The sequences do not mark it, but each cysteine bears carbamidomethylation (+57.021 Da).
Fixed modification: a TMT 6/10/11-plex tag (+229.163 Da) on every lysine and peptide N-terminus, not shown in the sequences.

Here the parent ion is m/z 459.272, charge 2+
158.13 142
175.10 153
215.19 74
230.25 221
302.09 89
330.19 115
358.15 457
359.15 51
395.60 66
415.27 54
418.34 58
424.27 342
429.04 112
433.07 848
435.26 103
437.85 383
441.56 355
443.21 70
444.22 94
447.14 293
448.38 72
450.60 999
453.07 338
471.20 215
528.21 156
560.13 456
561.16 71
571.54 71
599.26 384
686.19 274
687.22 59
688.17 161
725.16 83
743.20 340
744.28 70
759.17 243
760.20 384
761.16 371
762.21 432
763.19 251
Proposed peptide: QIGASGR
Chance of being right: 99%
Modified residues: only the fixed ones
Chemical formula: C35[13C]4H69N12[15N]O12
Calculated monoisotopic mass: 916.5293 Da
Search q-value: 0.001
Protein's organism: Mus musculus
Matched peaks:
- 175.10: y1
- 447.14: y5
- 560.13: y6
- 358.15: b1
- 471.20: b2
- 528.21: b3
- 599.26: b4
- 686.19: b5
- 743.20: b6
- 302.09: y3-NH3
- 429.04: y5-H2O
- 330.19: a1
- 443.21: a2
- 359.15: b1+i
- 561.16: y6+i
- 687.22: b5+i
- 744.28: b6+i

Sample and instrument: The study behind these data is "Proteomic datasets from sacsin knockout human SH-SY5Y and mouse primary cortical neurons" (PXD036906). The sample is from Mus musculus. Digestion was done with trypsin. The fragmentation method was CID. MS2 resolution: low (0.5 m/z tolerance).